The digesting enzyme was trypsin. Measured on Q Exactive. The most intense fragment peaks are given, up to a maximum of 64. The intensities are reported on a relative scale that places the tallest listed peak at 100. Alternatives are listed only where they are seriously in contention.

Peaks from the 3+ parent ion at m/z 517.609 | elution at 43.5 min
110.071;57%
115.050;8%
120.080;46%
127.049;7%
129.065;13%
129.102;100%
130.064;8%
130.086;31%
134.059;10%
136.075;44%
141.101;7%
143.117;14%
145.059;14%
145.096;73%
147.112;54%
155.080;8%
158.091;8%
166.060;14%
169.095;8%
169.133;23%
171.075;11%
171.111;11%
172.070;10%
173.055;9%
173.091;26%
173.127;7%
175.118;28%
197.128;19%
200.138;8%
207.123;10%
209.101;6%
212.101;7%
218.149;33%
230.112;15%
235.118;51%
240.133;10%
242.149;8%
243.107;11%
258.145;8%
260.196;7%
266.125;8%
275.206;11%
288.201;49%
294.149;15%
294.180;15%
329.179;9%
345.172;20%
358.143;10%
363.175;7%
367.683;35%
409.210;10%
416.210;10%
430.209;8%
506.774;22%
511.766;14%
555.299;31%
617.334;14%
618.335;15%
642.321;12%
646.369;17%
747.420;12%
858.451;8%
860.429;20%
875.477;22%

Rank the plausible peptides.
DGLGVPHQSVTIEAK
Posterior probability: 99%
Other possibilities: nothing close

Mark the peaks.
110.071: H immonium | 129.102: y1-H2O | 130.086: y1-NH3 | 145.059: a2 | 147.112: y1 | 173.055: b2 | 200.138: y2-H2O | 218.149: y2 | 258.145: a3 | 329.179: y3-H2O | 363.175: int. PHQ | 416.210: int. QSVT | 506.774: y9++ | 555.299: y10++ | 747.420: y7 | 858.451: y8-NH3 | 875.477: y8

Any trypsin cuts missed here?
There are none.